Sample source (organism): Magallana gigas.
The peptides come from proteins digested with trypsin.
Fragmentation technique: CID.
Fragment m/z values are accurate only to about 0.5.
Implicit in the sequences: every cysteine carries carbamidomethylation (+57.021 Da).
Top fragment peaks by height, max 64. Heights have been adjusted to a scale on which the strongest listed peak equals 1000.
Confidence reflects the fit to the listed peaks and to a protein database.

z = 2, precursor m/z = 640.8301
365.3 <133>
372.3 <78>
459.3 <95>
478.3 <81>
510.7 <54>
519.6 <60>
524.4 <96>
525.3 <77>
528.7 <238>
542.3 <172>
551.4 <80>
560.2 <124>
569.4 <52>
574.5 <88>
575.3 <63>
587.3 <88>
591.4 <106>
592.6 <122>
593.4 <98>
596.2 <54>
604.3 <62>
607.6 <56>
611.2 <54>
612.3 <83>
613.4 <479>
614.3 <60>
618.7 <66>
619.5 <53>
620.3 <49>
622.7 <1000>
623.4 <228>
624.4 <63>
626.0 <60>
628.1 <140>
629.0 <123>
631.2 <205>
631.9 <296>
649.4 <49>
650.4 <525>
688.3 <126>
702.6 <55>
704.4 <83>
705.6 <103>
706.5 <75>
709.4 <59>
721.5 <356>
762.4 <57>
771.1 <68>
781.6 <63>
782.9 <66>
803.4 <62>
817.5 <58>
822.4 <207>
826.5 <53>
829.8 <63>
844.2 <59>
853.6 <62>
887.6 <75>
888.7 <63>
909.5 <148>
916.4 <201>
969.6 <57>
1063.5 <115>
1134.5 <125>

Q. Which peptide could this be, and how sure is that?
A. [Gln->pyro-Glu]-QIFSTAGDIFAK
Reliability: 99%

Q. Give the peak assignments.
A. 650.4 y6 | 613.4 b6-H2O | 721.5 y7 | 631.9 precursor-H2O++ | 528.7 y10++ | 822.4 y8 | 631.2 b6 | 916.4 b9 | 542.3 b5-H2O | 909.5 y9 | 365.3 y3 | 688.3 b7 | 1134.5 b11 | 560.2 b5 | 1063.5 b10 | 459.3 b4 | 704.4 y7-NH3 | 478.3 y4 | 372.3 b3 | 803.4 b8

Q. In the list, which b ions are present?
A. b3, b4, b5, b6, b7, b8, b9, b10 and b11.

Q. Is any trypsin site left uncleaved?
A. Count: 0.